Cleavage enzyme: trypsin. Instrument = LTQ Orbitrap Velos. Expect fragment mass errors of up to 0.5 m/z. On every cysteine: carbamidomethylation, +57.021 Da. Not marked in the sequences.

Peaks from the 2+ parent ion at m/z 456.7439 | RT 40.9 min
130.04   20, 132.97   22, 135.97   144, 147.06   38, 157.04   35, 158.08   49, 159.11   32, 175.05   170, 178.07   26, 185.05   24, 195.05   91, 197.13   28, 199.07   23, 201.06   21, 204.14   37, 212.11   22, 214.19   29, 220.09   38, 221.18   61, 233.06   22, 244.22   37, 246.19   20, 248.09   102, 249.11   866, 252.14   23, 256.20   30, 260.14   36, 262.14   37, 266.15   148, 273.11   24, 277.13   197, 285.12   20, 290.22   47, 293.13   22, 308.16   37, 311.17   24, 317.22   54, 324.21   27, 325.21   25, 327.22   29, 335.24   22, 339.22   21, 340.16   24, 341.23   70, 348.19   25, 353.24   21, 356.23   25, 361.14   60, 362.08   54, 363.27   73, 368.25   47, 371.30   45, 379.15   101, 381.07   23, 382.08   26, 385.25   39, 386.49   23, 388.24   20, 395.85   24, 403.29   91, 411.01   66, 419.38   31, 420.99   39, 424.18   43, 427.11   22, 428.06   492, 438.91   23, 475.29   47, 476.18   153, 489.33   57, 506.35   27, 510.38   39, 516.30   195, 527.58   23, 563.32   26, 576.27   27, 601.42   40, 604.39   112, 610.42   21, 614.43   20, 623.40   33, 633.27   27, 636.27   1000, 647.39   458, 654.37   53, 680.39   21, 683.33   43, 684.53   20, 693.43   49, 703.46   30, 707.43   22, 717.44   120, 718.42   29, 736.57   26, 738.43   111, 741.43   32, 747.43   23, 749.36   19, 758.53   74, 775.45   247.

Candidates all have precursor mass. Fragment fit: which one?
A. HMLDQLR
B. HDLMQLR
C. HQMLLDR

Candidate C. Number of matched b and y ions: 7 for A, 5 for B and 12 for C.

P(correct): 99%
Fragment matches:
158.08: y1-NH3
175.05: y1
248.09: b2-H2O
249.11: b2-NH3
266.15: b2
273.11: y2-NH3
290.22: y2
379.15: b3-H2O
385.25: y3-H2O
403.29: y3
516.30: y4
623.40: b5
647.39: y5
738.43: b6
775.45: y6